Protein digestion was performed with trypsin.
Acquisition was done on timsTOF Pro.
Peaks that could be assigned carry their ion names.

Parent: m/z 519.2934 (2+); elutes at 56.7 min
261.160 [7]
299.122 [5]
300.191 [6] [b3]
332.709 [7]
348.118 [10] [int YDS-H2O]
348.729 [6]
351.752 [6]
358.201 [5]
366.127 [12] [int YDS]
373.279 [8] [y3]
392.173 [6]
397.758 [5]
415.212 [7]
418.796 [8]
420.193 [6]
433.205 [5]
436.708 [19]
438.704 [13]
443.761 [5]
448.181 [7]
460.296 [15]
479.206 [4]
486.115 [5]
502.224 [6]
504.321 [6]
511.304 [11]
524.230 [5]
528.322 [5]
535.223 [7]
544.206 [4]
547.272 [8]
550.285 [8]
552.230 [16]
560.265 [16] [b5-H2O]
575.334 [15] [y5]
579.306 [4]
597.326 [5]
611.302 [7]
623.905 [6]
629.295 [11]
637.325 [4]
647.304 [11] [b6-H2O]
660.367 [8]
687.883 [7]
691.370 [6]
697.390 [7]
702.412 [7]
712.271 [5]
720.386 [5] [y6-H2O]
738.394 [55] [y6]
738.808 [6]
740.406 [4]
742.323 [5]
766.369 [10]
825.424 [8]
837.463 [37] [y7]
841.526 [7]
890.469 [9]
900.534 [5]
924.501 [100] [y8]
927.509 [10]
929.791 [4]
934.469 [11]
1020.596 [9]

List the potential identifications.
ISVYDSILK, very strong, 98%

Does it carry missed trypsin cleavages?
No site was missed.

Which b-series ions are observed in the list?
b3.

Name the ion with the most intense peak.
The ion observed at m/z 924.501 is y8. It represents the last 8 residues (SVYDSILK), charge 1+.

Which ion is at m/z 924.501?
The peak at m/z 924.501 is assigned to y8, which represents the last 8 residues (SVYDSILK), charge 1+.